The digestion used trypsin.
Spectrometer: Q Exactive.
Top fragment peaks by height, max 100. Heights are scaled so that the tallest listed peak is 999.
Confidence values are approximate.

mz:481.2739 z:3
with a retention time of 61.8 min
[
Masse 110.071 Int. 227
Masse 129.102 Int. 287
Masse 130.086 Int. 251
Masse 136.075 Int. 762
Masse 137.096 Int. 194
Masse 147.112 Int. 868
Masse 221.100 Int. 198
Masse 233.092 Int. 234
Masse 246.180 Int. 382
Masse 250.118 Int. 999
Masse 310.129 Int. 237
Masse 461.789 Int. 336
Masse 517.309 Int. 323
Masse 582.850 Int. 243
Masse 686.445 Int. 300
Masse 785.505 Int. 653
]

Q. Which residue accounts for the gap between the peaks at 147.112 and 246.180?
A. A difference of 99.068 is observed; it matches valine (V), residue mass 99.068.

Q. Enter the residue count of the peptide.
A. Residues: 12.

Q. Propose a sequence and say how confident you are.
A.
#1 NYIEHVDLLVVK	confident, 99%

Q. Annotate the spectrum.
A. 147.112 (y1), 246.180 (y2), 686.445 (y6), 785.505 (y7), 461.789 (y8 2+), 582.850 (y10 2+), 129.102 (y1-H2O), 130.086 (y1-NH3), 517.309 (y9-H2O 2+), 250.118 (a2), 110.071 (Imm-H), 136.075 (Imm-Y)